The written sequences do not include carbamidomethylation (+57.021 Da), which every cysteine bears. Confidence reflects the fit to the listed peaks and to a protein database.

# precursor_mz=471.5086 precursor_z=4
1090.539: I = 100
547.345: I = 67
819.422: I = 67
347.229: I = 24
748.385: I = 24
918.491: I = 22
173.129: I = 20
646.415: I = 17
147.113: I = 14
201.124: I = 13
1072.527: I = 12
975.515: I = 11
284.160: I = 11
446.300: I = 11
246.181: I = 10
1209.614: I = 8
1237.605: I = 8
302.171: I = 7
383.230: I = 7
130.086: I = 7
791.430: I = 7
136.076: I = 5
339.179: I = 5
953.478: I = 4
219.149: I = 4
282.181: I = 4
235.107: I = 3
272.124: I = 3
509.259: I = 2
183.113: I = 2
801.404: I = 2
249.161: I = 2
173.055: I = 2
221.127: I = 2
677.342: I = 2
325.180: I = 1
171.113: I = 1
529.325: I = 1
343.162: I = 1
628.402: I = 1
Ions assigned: 147.11 [y1] | 246.18 [y2] | 347.23 [y3] | 446.30 [y4] | 547.35 [y5] | 646.42 [y6] | 509.26 [b4] | 677.34 [b6] | 339.18 [b6²⁺] | 748.39 [b7] | 819.42 [b8] | 918.49 [b9] | 975.52 [b10] | 1090.54 [b11] | 1237.61 [b12] | 130.09 [y1-NH3] | 628.40 [y6-H2O] | 801.40 [b8-H2O] | 1072.53 [b11-H2O] | 791.43 [a8] | 1209.61 [a12] | 171.11 [int AV] | 173.06 [int GD] | 173.13 [int VT-CO] | 183.11 [int VT-H2O] | 201.12 [int VT] | 272.12 [int VGD] | 284.16 [int TVT-H2O] | 302.17 [int TVT] | 343.16 [int AVGD]
Best match: HSRQPAAAVGDFVTVTVK
Probability correct: 0.99
Precursor mass error: -0.4 ppm
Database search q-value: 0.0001
Source protein: Large ribosomal subunit protein uL14 (rpl14p, A0A060HD91)
Protein positions: 55-72
Species: Nitrososphaera viennensis
Measured neutral mass: 1882.005 Da
Order taken from the database: H1-Q4, P5-A6

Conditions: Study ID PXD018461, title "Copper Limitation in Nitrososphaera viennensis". Derived from Nitrososphaera viennensis EN76. The sample: strain: EN76; material: cells; treatment: copper limitation (TETA chelator); time: 13 days; extract: TRIzol protein extract. The digesting enzyme was trypsin. The spectra were recorded on Q Exactive Plus. The software merged each recognised isotope cluster into one peak at charge 1.